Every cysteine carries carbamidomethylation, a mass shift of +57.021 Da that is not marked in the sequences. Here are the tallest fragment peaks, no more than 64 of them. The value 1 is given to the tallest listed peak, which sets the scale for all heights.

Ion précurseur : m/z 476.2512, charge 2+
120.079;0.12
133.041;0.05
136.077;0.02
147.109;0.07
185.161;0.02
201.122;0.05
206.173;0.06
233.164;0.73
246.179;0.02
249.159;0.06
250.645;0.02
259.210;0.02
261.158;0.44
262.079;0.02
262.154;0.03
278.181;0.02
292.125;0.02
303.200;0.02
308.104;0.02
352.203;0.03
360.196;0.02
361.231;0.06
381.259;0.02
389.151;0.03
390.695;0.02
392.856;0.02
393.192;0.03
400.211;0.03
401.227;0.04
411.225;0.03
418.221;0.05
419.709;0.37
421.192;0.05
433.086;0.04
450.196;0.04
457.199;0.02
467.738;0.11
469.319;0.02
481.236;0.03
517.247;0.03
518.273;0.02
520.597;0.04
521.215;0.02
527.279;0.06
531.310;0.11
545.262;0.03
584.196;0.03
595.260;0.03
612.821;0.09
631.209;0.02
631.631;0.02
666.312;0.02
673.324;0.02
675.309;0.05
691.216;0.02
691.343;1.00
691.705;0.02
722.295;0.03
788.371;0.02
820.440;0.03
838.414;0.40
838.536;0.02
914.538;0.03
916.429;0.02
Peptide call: IFCLDGVK
Confidence: near certain
Alternative assignments: none
Error: -1.8 ppm
Backbone bonds with an ion: 5 of 7
Source protein: Nicotinamide N-methyltransferase (NNMT, P40261)
Residues: 48-55
Taxon: Homo sapiens
Order taken from the database: L4-D5, V7-K8
Fragment assignments:
120.079;0.12 "imm. F"
133.041;0.05 "imm. C(cam)"
136.077;0.02 "?"
147.109;0.07 "?"
185.161;0.02 "?"
201.122;0.05 "?"
206.173;0.06 "?"
233.164;0.73 "a2"
246.179;0.02 "y2"
249.159;0.06 "?"
250.645;0.02 "?"
259.210;0.02 "?"
261.158;0.44 "b2"
262.079;0.02 "?"
262.154;0.03 "?"
278.181;0.02 "?"
292.125;0.02 "?"
303.200;0.02 "y3"
308.104;0.02 "int FC"
352.203;0.03 "?"
360.196;0.02 "?"
361.231;0.06 "?"
381.259;0.02 "?"
389.151;0.03 "?"
390.695;0.02 "?"
392.856;0.02 "?"
393.192;0.03 "a3"
400.211;0.03 "?"
401.227;0.04 "?"
411.225;0.03 "?"
418.221;0.05 "?"
419.709;0.37 "y7 2+"
421.192;0.05 "b3"
433.086;0.04 "?"
450.196;0.04 "?"
457.199;0.02 "?"
467.738;0.11 "precursor-NH3 2+"
469.319;0.02 "?"
481.236;0.03 "?"
517.247;0.03 "?"
518.273;0.02 "?"
520.597;0.04 "?"
521.215;0.02 "?"
527.279;0.06 "?"
531.310;0.11 "y5"
545.262;0.03 "?"
584.196;0.03 "?"
595.260;0.03 "?"
612.821;0.09 "?"
631.209;0.02 "?"
631.631;0.02 "?"
666.312;0.02 "?"
673.324;0.02 "y6-H2O"
675.309;0.05 "?"
691.216;0.02 "?"
691.343;1.00 "y6"
691.705;0.02 "?"
722.295;0.03 "?"
788.371;0.02 "?"
820.440;0.03 "?"
838.414;0.40 "y7"
838.536;0.02 "?"
914.538;0.03 "?"
916.429;0.02 "?"

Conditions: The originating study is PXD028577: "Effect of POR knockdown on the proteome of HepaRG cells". The sample analysed here came from Homo sapiens. Experimental condition: strain: HepaRG; material: differentiated HepaRG cells. Proteins were proteolysed with trypsin. Acquired on 6550 iFunnel Q-TOF LC/MS.